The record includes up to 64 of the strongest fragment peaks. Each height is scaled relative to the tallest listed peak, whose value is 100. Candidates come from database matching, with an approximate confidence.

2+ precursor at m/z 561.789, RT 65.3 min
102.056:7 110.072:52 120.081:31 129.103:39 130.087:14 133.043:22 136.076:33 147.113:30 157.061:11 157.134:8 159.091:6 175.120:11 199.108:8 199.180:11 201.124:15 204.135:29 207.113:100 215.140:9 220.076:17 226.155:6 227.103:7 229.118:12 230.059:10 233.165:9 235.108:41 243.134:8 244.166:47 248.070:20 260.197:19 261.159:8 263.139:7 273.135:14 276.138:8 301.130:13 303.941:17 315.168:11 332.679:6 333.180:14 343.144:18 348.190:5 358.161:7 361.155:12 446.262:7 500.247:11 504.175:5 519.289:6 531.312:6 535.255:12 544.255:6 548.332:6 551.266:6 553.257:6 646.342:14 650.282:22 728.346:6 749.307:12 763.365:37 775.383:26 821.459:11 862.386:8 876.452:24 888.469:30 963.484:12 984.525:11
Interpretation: SFLEDTSVPK
Match confidence: 99%
Other possibilities: none in contention
Modified residues: none | Calculated mass: 1121.5605 Da | Share of listed intensity explained: 38% | Backbone bonds with an ion: 6 of 9 | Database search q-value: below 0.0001 | Taxon: Mus musculus
Assigned peaks: y(1) at 147.11 | y(2) at 244.17 | y(5) at 531.31 | y(6) at 646.34 | y(7) at 775.38 | y(8) at 888.47 | b(2) at 235.11 | b(3) at 348.19 | y(1)-H2O at 129.10 | y(1)-NH3 at 130.09 | y(2)-H2O at 226.16 | a(2) at 207.11 | LED internal at 358.16 | immonium E at 102.06 | immonium F at 120.08

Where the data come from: Sample organism: Mus musculus. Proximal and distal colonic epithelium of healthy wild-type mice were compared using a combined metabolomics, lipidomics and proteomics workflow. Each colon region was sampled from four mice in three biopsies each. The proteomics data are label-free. Experimental condition: genotype: wild type; health: healthy. Digestion enzyme: trypsin. MS instrument: Q Exactive HF-X | fragmentation: HCD.